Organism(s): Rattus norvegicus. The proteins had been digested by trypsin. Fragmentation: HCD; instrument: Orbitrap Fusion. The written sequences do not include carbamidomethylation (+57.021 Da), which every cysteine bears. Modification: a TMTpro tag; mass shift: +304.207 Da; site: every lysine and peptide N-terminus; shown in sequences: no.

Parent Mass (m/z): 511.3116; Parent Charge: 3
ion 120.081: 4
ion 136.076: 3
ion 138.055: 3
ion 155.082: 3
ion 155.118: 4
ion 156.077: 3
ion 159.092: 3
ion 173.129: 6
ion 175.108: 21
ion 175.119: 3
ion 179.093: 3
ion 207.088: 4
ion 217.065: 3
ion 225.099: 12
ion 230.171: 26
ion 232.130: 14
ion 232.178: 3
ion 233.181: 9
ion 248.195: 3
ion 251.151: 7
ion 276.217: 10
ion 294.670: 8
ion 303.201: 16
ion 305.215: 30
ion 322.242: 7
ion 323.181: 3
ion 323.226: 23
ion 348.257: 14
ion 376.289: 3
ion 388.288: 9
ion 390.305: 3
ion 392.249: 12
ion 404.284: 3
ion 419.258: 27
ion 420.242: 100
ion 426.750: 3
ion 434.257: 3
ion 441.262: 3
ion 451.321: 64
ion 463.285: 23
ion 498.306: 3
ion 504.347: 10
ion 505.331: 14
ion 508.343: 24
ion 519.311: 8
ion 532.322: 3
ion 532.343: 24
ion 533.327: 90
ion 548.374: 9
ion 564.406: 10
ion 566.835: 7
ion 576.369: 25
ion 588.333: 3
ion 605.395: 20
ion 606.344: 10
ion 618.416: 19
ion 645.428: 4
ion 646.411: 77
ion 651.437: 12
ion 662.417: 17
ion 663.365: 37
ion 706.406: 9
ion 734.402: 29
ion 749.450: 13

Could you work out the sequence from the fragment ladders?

In neutral form, the 3+ precursor at m/z 511.3116 has a mass of 1530.913 Da.

From a start of water plus a proton (19.018), the y ions read from the C-terminal end:
y1 451.321: +432.303 = K(+304.21)
y2 508.343: +57.022 = G
y3 605.395: +97.052 = P
y4 662.417: +57.022 = G
y5 749.450: +87.033 = S
End of the y ladder to MH+: 782.47 = residues left unassigned

b ladder from the N-terminus, baseline proton = 1.007:
b1 420.242: +419.235 = D with the terminal +304.21
b2 533.327: +113.085 = L/I
b3 646.411: +113.084 = L/I

The complement of y 749.450 lies 137.07 from b 646.411: H

The matched sequence, DLLHSGPGK, has a theoretical mass of 1530.902 Da. The mass differences alone cannot distinguish L from I.

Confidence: 99%
Marked peaks:
  420.24 b1
  533.33 b2
  646.41 b3
  451.32 y1
  305.22 whole tag
  508.34 y2
  605.40 y3
  618.42 a3
  662.42 y4
  303.20 y3++
  505.33 a2
  749.45 y5
  225.10 int. HS
  392.25 a1
  251.15 int. LH
  207.09 int. HS-H2O
  155.08 int. GP
  426.75 b5-H2O++